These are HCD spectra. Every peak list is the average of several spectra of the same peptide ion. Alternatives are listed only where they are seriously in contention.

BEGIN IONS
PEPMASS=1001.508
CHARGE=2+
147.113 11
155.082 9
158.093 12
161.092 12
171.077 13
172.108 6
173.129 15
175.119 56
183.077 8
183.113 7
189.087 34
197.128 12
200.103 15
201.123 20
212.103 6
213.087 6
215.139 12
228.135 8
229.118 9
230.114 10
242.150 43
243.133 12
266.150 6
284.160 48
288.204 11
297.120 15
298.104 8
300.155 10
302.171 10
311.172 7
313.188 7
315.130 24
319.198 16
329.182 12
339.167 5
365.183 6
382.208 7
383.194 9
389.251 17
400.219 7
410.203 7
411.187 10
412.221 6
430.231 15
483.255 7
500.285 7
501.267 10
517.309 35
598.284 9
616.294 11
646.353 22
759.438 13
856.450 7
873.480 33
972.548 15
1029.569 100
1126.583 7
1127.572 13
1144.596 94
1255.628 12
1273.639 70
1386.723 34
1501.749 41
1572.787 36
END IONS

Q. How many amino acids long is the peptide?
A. Its length is 18 residues.

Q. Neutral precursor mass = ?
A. Applying (m/z − 1.00728) × 2 yields 2001.001 Da.

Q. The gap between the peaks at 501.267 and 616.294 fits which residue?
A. The spacing comes out at 115.027. That corresponds to aspartate (D), residue mass 115.027.

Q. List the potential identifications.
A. TSLQADLEN[Deamidated]GVNLEQTIR (99%)

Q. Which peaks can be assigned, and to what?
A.
158.093 → y1-NH3
161.092 → a2
171.077 → b2-H2O
172.108 → internal-QA-CO
173.129 → internal-SL-CO
175.119 → y1
183.113 → internal-SL-H2O
189.087 → b2
197.128 → internal-TI-H2O
200.103 → internal-QA
201.123 → internal-SL
212.103 → internal-QT-H2O
215.139 → internal-TI
228.135 → internal-NL
229.118 → internal-DL
230.114 → internal-QT
242.150 → internal-LQ
243.133 → internal-LE
284.160 → b3-H2O
288.204 → y2
300.155 → internal-ADL
302.171 → b3
311.172 → internal-SLQ-H2O
313.188 → internal-LQA
315.130 → internal-QAD
329.182 → internal-SLQ
389.251 → y3
400.219 → internal-SLQA
412.221 → b4-H2O
430.231 → b4
483.255 → b5-H2O
500.285 → y4-NH3
501.267 → b5
517.309 → y4
598.284 → b6-H2O
616.294 → b6
646.353 → y5
759.438 → y6
856.450 → y7-NH3
873.480 → y7
972.548 → y8
1029.569 → y9
1126.583 → y10-H2O
1127.572 → y10-NH3
1144.596 → y10
1255.628 → y11-H2O
1273.639 → y11
1386.723 → y12
1501.749 → y13
1572.787 → y14

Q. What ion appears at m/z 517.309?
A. Peak m/z 517.309 -> y4: the last 4 residues (QTIR), charge 1+.

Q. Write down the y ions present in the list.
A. y1, y2, y3, y4, y5, y6, y7, y8, y9, y10, y11, y12, y13 and y14.